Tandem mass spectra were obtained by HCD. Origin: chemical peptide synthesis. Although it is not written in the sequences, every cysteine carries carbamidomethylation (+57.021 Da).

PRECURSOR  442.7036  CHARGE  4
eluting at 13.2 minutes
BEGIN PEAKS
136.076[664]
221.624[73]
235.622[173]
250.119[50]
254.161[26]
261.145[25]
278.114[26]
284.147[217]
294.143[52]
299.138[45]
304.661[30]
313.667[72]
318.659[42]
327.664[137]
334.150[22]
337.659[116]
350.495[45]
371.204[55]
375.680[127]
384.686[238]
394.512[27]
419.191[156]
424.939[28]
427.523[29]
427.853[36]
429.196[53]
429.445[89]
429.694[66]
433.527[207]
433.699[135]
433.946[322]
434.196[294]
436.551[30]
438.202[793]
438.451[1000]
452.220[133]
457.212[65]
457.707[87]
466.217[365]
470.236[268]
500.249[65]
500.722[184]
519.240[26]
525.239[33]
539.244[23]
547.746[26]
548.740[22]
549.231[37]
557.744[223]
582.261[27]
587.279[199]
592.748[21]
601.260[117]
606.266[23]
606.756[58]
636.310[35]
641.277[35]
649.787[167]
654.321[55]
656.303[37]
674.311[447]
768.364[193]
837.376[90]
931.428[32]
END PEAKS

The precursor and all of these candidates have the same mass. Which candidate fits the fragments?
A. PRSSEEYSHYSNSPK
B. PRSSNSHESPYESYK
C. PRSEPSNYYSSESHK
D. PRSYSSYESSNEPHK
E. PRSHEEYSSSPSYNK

C fits best. How many b and y ions match? 2 for A, 2 for B, 25 for C, 1 for D and 2 for E.

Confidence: 0.99
Ion assignments: 136.076 (imm Y); 235.622 (b4 2+); 250.119 (internal-NY-CO); 254.161 (b2); 278.114 (internal-NY); 284.147 (b5 2+); 294.143 (y5 2+); 318.659 (b6-H2O 2+); 327.664 (b6 2+); 334.150 (y8 3+); 337.659 (y6 2+); 371.204 (y3); 375.680 (b7-H2O 2+); 384.686 (b7 2+); 419.191 (y7 2+); 433.527 (y11 3+); 438.202 (precursor-H2O 4+); 438.451 (precursor-NH3 4+); 452.220 (b4-H2O); 457.212 (b8-H2O 2+); 457.707 (b8-NH3 2+); 466.217 (b8 2+); 470.236 (b4); 500.249 (y4); 500.722 (y8 2+); 547.746 (b9 2+); 548.740 (y9-H2O 2+); 549.231 (y9-NH3 2+); 557.744 (y9 2+); 582.261 (b10-H2O 2+); 587.279 (y5); 592.748 (y10-NH3 2+); 601.260 (y10 2+); 636.310 (b6-H2O); 641.277 (y11-NH3 2+); 649.787 (y11 2+); 654.321 (b6); 656.303 (y6-H2O); 674.311 (y6); 768.364 (b7); 837.376 (y7); 931.428 (b8)